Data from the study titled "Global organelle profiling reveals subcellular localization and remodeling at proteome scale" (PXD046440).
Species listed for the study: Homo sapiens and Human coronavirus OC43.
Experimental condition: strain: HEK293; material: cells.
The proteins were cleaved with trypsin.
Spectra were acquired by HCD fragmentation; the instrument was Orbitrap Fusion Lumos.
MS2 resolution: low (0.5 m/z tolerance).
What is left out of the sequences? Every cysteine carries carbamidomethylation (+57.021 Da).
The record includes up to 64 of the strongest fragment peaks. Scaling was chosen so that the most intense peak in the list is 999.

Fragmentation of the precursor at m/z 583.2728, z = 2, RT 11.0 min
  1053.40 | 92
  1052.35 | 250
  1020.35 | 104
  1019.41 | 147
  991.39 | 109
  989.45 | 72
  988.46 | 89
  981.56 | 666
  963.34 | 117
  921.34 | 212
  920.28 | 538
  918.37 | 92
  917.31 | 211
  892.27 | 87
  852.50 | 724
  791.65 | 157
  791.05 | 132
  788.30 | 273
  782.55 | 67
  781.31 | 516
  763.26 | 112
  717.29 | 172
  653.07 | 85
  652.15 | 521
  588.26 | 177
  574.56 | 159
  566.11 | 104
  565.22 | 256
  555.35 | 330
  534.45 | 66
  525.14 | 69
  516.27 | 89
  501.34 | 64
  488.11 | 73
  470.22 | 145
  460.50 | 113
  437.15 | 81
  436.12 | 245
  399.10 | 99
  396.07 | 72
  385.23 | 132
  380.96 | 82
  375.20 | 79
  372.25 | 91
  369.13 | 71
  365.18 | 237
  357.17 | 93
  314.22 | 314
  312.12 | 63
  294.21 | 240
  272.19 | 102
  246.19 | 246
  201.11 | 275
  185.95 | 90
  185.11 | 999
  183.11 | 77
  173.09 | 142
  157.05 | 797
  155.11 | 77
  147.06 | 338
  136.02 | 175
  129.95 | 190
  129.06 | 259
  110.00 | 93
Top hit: LAEAESEAAM(+15.99)K
How sure: very strong
Mods: oxidation on M10
Error: -1.9 ppm
Cleavages seen: 10 of 10
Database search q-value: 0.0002
Organism: Homo sapiens
Precursor neutral mass: 1164.531 Da
Residues the ladder does not order: none
Peak assignments: y1-H2O at 129.06, y1 at 147.06, a2 at 157.05, b2 at 185.11, y2 at 294.21, b3 at 314.22, a4 at 357.17, y3 at 365.18, b4 at 385.23, y4 at 436.12, y4 13C at 437.15, y5 at 565.22, y5 13C at 566.11, precursor-H2O 2+ at 574.56, y6 at 652.15, y6 13C at 653.07, y7-H2O at 763.26, y7 at 781.31, y8 at 852.50, y9-H2O at 963.34, y9 at 981.56, b10 at 1019.41, b10 13C at 1020.35, y10 at 1052.35, y10 13C at 1053.40